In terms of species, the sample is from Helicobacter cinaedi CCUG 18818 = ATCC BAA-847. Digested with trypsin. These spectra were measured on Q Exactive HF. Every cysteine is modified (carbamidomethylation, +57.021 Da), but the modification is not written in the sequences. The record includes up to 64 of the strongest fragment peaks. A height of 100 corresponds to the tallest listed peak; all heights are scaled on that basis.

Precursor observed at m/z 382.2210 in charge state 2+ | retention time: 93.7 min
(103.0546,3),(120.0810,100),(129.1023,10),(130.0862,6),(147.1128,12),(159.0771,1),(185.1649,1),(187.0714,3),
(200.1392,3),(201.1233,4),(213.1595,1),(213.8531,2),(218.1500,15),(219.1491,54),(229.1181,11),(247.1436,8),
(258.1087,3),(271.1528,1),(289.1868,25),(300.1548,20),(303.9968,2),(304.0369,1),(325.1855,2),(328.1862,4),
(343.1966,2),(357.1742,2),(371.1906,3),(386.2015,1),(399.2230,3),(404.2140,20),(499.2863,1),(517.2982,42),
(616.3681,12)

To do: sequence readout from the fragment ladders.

The precursor has m/z 382.2210 and charge 2+, which gives a neutral mass of 762.427 Da.

y ions, from the C-terminus, starting at water plus a proton (19.018):
y1 147.1128: +128.0950 = K
y2 218.1500: +71.0372 = A
y3 289.1868: +71.0368 = A
y4 404.2140: +115.0272 = D
y5 517.2982: +113.0842 = L/I
y6 616.3681: +99.0699 = V
The last y ion falls 147.07 short of MH+, which corresponds to F

The peptide that matches is FVIDAAK, with a calculated mass of 762.428 Da. The ladders do not distinguish L from I.

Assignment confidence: high, 99%
Assigned peaks:
* 147.1128 = y1
* 218.1500 = y2
* 289.1868 = y3
* 404.2140 = y4
* 517.2982 = y5
* 616.3681 = y6
* 247.1436 = b2
* 129.1023 = y1-H2O
* 130.0862 = y1-NH3
* 200.1392 = y2-H2O
* 201.1233 = y2-NH3
* 386.2015 = y4-H2O
* 499.2863 = y5-H2O
* 219.1491 = a2
* 159.0771 = internal DA-CO
* 185.1649 = internal VI-CO
* 187.0714 = internal DA
* 213.1595 = internal VI
* 229.1181 = internal ID
* 258.1087 = internal DAA
* 300.1548 = internal IDA
* 328.1862 = internal VID
* 371.1906 = internal IDAA
* 399.2230 = internal VIDA
* 120.0810 = immonium F